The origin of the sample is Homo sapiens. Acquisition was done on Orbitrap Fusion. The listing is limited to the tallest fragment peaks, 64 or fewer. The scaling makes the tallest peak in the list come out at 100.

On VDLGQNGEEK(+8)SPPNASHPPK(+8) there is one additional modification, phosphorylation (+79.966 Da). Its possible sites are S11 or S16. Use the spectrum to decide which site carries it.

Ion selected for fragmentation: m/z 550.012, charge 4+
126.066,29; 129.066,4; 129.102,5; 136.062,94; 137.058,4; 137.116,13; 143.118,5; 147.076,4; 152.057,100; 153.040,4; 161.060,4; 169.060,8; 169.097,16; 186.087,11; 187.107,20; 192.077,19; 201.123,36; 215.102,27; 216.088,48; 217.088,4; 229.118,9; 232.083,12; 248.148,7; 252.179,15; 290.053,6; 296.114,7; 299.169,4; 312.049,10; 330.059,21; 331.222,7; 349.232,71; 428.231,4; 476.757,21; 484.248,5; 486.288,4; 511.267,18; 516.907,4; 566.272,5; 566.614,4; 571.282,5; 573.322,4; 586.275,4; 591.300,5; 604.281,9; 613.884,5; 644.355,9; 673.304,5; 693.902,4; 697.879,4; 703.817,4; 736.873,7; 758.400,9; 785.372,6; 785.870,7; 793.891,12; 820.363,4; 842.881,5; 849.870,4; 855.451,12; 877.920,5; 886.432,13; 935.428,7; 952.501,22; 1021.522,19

S11 bears the modification, and the peptide is VDLGQNGEEK(+8)S(ph)PPNASHPPK(+8). The assignment to S11 agrees with y9++ at 476.757, y8 at 855.451 and y9 at 952.501, while the assignment to S16 does not.

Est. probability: 99%
Assignments: [(252.179, "y2"), (349.232, "y3"), (486.288, "y4"), (573.322, "y5"), (644.355, "y6"), (758.400, "y7"), (855.451, "y8"), (428.231, "y8++"), (952.501, "y9"), (476.757, "y9++"), (785.870, "y14++"), (842.881, "y15++"), (935.428, "y17++"), (215.102, "b2"), (137.116, "y1-H2O"), (331.222, "y3-H2O"), (1021.522, "y10-H3PO4"), (511.267, "y10-H3PO4++"), (736.873, "y14-H3PO4++"), (793.891, "y15-H3PO4++"), (886.432, "y17-H3PO4++"), (187.107, "a2"), (299.169, "internal-LGQ"), (604.281, "internal-PPNASH")]